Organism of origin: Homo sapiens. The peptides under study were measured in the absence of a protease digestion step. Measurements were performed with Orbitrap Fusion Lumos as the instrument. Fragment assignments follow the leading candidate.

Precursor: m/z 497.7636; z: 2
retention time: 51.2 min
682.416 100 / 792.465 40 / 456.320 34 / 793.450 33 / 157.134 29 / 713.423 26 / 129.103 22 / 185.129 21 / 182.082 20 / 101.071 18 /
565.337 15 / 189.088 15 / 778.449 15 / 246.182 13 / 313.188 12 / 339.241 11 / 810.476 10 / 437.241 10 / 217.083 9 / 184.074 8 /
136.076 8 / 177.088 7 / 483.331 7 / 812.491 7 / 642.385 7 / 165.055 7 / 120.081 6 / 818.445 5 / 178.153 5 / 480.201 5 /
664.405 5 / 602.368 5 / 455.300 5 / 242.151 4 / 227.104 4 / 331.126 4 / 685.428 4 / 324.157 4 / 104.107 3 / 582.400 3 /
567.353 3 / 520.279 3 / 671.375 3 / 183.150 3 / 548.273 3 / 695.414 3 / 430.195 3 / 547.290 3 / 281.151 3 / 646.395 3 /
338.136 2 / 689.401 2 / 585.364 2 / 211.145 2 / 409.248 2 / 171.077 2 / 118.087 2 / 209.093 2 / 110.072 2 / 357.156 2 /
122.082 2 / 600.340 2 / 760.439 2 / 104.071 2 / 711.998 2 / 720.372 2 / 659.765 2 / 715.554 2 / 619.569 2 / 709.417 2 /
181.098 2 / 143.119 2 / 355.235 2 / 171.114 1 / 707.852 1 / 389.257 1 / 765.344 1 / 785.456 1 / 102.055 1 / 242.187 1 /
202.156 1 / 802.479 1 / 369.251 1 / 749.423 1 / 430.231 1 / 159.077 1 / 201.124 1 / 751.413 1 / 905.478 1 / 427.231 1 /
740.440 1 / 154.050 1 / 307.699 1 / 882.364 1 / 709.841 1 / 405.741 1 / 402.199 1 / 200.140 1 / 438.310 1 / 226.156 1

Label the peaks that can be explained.
565.337 y5; 189.088 a2; 778.449 y7; 437.241 y4; 217.083 b2; 177.088 y2; 120.081 imm F; 818.445 b7; 664.405 y6; 331.126 b3; 324.157 y3; 671.375 b6; 430.195 b4; 646.395 y6-H2O; 760.439 y7-H2O; 102.055 imm E; 159.077 y2-H2O; 905.478 b8; 402.199 a4

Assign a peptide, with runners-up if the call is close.
  SENVKLFSA: 0.99